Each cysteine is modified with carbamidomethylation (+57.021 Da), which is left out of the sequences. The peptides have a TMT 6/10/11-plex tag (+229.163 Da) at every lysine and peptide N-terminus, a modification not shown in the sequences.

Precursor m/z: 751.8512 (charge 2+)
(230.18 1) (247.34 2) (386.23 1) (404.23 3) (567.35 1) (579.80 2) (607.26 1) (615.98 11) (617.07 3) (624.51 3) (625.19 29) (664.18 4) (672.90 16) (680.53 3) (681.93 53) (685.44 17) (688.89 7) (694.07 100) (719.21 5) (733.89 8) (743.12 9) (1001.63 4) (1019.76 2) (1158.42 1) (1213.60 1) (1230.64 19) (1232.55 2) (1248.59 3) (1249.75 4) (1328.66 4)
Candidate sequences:
1) S(ph)FGNRVENDR (0.90)
PTMs: phosphorylation on S1 | Formula: C56[13C]4H97N19[15N]O23P | Theoretical neutral mass: 1501.6878 Da | Backbone bonds with an ion: 3 of 9 | Protein's organism: Homo sapiens | Observed mass: 1501.688 Da
Annotated peaks: 404.23: y3, 615.98: b9-H3PO4++, 743.12: parent-H2O++, 1001.63: b7-H3PO4, 1213.60: b8, 1230.64: b9-H3PO4, 1328.66: b9

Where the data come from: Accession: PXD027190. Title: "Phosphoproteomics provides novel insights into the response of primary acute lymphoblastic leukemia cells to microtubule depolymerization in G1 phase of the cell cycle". The biological source of the sample is Homo sapiens. Recorded for this sample: strain: ALL-5 primary acute lymphoblastic leukemia cells; material: cells (G1 phase, elutriated); health: acute lymphoblastic leukemia; medium: Iscove's Modified Dulbecco's Medium with supplements; extract: phosphopeptide enriched (TiO2 and Fe-NTA). Proteins were subjected to digestion with trypsin. Instrument | Orbitrap Fusion Lumos. Fragment tolerance: 0.5 m/z.